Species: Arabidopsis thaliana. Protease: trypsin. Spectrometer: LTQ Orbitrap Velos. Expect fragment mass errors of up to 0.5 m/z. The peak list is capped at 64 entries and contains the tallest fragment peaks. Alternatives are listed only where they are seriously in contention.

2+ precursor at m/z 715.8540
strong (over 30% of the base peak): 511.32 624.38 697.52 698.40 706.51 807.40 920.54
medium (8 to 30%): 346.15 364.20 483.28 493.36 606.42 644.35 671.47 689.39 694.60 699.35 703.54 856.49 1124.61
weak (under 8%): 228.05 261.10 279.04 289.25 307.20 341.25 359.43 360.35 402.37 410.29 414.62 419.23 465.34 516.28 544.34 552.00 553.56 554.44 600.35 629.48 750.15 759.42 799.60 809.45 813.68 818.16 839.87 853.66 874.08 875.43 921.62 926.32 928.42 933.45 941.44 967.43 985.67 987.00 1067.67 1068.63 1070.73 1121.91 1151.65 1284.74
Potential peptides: {"[+42.0106]-TYGFLTPEFWK": "very likely, 90%"}
PTMs: acetylation on the N-terminus | Molecular formula: C72H95N13O18 | Theoretical neutral mass: 1429.6918 Da | Error: +1.1 ppm | Backbone bonds with an ion: 7 of 10 | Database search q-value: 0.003 | Residues whose order the peaks leave open: P7-W10
Fragment matches:
706.51 y5
807.40 y6
920.54 y7
1067.67 y8
1124.61 y9
644.35 y10(2+)
307.20 b2
364.20 b3
511.32 b4
624.38 b5
1284.74 b10
689.39 y5-NH3
289.25 b2-H2O
346.15 b3-H2O
493.36 b4-H2O
606.42 b5-H2O
933.45 b8-H2O
483.28 a4
921.62 y7 M+1
1068.63 y8 M+1